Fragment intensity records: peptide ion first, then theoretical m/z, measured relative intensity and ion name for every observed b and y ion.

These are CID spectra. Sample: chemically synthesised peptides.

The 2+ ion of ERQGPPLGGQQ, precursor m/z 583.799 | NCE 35
275.135 11 y2
286.151 21 b2
332.156 15 y3
333.172 2 b6++
389.178 100 y4
389.714 8 b7++
414.210 21 b3
418.225 4 b8++
446.735 13 b9++
471.231 51 b4
502.262 58 y5
510.765 81 b10++
519.278 26 y10++
568.284 21 b5
599.315 25 y6
665.337 6 b6
696.367 83 y7
753.389 42 y8
778.421 70 b7
835.442 21 b8
881.448 38 y9
892.464 11 b9
1020.522 57 b10
1037.549 2 y10

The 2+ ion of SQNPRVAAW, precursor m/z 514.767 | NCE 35
205.097 44 y1
216.098 58 b2
276.134 28 y2
292.151 2 b5++
330.141 13 b3
341.685 1 b6++
347.171 4 y3
407.222 5 y7++
412.722 15 b8++
427.194 1 b4
446.240 5 y4
471.251 5 y8++
583.295 7 b5
602.341 4 y5
682.363 11 b6
699.394 68 y6
753.400 40 b7
813.437 100 y7
824.437 91 b8

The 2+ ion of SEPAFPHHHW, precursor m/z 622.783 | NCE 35
217.082 1 b2
342.156 3 y2
385.172 2 b4
430.701 3 y6++
479.215 3 y3
514.746 100 y8++
520.738 6 b9++
532.240 7 b5
713.327 23 y5
766.352 1 b7
860.395 5 y6
903.411 2 b8
931.432 1 y7
1028.485 5 y8
1040.470 1 b9

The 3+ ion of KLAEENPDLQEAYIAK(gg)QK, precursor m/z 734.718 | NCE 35
242.186 13 b2
259.158 3 y3++
275.171 6 y2
286.158 2 b5++
313.223 3 b3
343.179 3 b6++
351.219 3 y5++
432.751 5 y6++
442.266 9 b4
449.219 6 b8++
468.269 8 y7++
505.761 8 b9++
517.309 48 y3
532.790 5 y8++
569.791 16 b10++
571.309 20 b5
588.346 100 y4
596.820 11 y9++
634.312 24 b11++
653.362 12 y10++
669.830 36 b12++
685.352 38 b6
701.430 75 y5
710.875 15 y11++
751.362 26 b13++
759.402 9 y12++
782.404 8 b7
807.904 31 b14++
816.423 7 y13++
843.423 23 b15++
864.494 67 y6
897.431 23 b8
935.531 38 y7
945.466 6 y15++
964.492 26 b16++
980.984 11 y16++
1010.515 26 b9
1028.521 22 b17++
1037.526 17 y17++
1064.573 20 y8
1138.574 8 b10
1192.632 5 y9
1267.616 4 b11
1305.716 2 y10
1338.654 8 b12
1501.717 3 b13

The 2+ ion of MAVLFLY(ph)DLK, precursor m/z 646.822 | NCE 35
203.085 9 b2
260.197 10 y2
302.153 38 b3
375.224 10 y3
415.237 19 b4
439.707 3 y6++
496.249 5 y7++
545.783 19 y8++
562.306 41 b5
581.301 9 y9++
618.253 49 y4
675.390 18 b6
731.338 45 y5
878.406 100 y6
918.419 10 b7
991.490 50 y7
1033.446 23 b8
1090.558 19 y8
1146.531 16 b9
1161.596 5 y9

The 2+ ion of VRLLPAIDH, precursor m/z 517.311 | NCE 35
156.077 17 y1
228.116 2 y4++
256.177 4 b2
271.104 27 y2
325.721 2 b6++
333.184 3 y6++
369.261 4 b3
382.263 2 b7++
384.188 9 y3
439.777 1 b8++
455.225 7 y4
467.777 2 y8++
482.345 32 b4
552.278 22 y5
579.398 3 b5
650.435 21 b6
665.362 4 y6
763.519 51 b7
778.446 6 y7
878.546 100 b8

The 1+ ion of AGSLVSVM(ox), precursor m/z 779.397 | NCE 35
265.122 14 y2
329.182 14 b4
352.154 78 y3
428.250 78 b5
451.222 51 y4
515.282 43 b6
564.306 11 y5
614.351 100 b7
651.338 11 y6

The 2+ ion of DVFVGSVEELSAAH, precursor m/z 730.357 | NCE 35
215.103 2 b2
227.114 2 y2
298.151 18 y3
362.171 33 b3
385.183 27 y4
461.239 24 b4
471.730 2 y9++
498.267 9 y5
500.241 2 y10++
518.261 10 b5
549.775 3 y11++
605.293 6 b6
623.309 62 y12++
627.310 10 y6
672.843 2 y13++
704.361 10 b7
756.352 38 y7
833.404 8 b8
855.421 13 y8
942.453 22 y9
962.447 8 b9
999.474 100 y10
1075.531 26 b10
1098.543 29 y11
1162.563 35 b11
1245.611 4 y12
1304.637 5 b13

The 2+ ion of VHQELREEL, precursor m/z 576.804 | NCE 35
237.135 50 b2
330.190 2 y5++
365.193 15 b3
382.214 3 b6++
390.187 1 y3
446.735 9 b7++
458.740 4 y7++
494.236 13 b4
511.257 79 b8++
527.270 71 y8++
546.288 18 y4
607.320 6 b5
659.372 15 y5
763.421 6 b6
788.415 29 y6
892.464 3 b7
916.473 100 y7
1021.506 1 b8

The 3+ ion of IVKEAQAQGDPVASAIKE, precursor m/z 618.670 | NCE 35
213.160 6 b2
276.155 30 y2
335.200 2 b6++
341.255 6 b3
359.211 4 y7++
370.719 6 b7++
389.239 12 y3
407.737 81 y8++
434.748 23 b8++
460.277 13 y4
463.259 6 b9++
465.251 7 y9++
470.297 8 b4
493.761 7 y10++
520.772 64 b10++
541.334 16 b5
547.309 34 y5
557.791 18 y11++
569.299 16 b11++
593.309 17 y12++
654.351 16 b13++
657.338 15 y13++
669.393 21 b6
692.857 14 y14++
697.867 16 b14++
717.414 12 y7
733.386 32 b15++
740.430 31 b7
757.378 11 y15++
789.928 99 b16++
814.467 99 y8
821.426 100 y16++
853.975 36 b17++
868.489 8 b8
870.960 10 y17++
925.510 4 b9
929.494 9 y9
986.515 38 y10
1040.537 32 b10
1114.574 3 y11

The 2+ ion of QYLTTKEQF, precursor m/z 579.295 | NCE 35
166.086 6 y1
276.145 8 y4++
292.129 24 b2
294.145 7 y2
368.205 1 b6++
377.193 3 y6++
405.213 32 b3
423.187 6 y3
432.727 6 b7++
433.735 16 y7++
496.756 43 b8++
506.261 10 b4
515.266 2 y8++
551.282 43 y4
607.309 4 b5
652.330 74 y5
735.404 4 b6
753.378 100 y6
864.446 6 b7
866.462 47 y7
992.505 6 b8
1029.525 2 y8

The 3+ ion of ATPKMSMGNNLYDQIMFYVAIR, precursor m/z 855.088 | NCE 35
288.203 9 y2
359.240 12 y3
450.244 1 y7++
458.309 16 y4
459.712 4 b9++
516.734 2 b10++
529.280 3 b5
570.815 2 y9++
573.276 7 b11++
616.312 3 b6
621.372 31 y5
628.329 5 y10++
654.807 4 b12++
709.860 7 y11++
712.321 6 b13++
747.353 7 b7
766.403 18 y12++
768.440 49 y6
776.350 21 b14++
804.374 2 b8
823.424 9 y13++
832.892 80 b15++
880.445 4 y14++
898.412 21 b16++
899.481 100 y7
908.956 9 y15++
918.417 3 b9
971.947 21 b17++
974.476 6 y16++
1012.565 69 y8
1017.992 2 y17++
1032.460 5 b10
1053.478 18 b18++
1083.513 1 y18++
1103.012 29 b19++
1138.531 38 b20++
1140.623 11 y9
1145.544 10 b11
1147.560 2 y19++
1195.073 25 b21++
1196.087 22 y20++
1255.650 16 y10
1308.608 4 b12
1418.714 11 y11
1423.634 3 b13